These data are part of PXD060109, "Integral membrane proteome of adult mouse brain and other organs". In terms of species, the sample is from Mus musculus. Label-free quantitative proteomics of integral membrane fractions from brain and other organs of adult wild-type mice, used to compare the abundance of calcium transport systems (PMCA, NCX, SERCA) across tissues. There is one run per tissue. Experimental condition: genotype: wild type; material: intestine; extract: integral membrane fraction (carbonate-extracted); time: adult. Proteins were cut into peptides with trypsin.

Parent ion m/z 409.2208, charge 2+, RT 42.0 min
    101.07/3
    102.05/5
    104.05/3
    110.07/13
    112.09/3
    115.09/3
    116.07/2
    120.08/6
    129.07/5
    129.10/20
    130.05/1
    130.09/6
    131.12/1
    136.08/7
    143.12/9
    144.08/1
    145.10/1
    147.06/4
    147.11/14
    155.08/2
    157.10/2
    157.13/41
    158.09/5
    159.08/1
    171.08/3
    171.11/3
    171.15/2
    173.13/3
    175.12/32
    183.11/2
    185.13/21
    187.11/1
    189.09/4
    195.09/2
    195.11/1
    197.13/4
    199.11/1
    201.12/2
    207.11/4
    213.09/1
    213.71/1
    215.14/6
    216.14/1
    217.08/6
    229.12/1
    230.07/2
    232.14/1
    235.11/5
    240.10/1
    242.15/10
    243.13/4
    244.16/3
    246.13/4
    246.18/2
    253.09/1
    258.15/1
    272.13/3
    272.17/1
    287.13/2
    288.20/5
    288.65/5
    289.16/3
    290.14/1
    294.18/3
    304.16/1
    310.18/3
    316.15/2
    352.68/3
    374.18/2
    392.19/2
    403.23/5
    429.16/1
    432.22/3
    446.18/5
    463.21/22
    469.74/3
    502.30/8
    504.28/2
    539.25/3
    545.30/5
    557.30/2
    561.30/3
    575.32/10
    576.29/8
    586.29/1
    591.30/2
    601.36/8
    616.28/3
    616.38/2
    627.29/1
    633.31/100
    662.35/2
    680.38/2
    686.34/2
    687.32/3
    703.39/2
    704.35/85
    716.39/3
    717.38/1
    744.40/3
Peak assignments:
| m/z | ion |
|---|---|
| 175.12 | y1 |
| 289.16 | y2 |
| 463.21 | y3 |
| 576.29 | y4 |
| 288.65 | y4^2 |
| 633.31 | y5 |
| 704.35 | y6 |
| 352.68 | y6^2 |
| 185.13 | b2 |
| 242.15 | b3 |
| 158.09 | y1-NH3 |
| 272.13 | y2-NH3 |
| 446.18 | y3-NH3 |
| 616.28 | y5-NH3 |
| 687.32 | y6-NH3 |
| 157.13 | a2 |
| 101.07 | AG-CO internal |
| 129.07 | AG internal |
| 143.12 | GL-CO internal |
| 171.11 | GL internal |
| 112.09 | immonium R-NH3 |
Best match: IAGLC[Propionamide]NR (strong)
Mods: propionamide on C5
Elemental formula: C33H60N12O10S
Monoisotopic mass: 816.4276 Da
Precursor error: -0.7 ppm
Explained intensity: 59%
Bond coverage: 6 of 6
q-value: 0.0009
Measured neutral mass: 816.427 Da
Order not fixed by the main ion series: none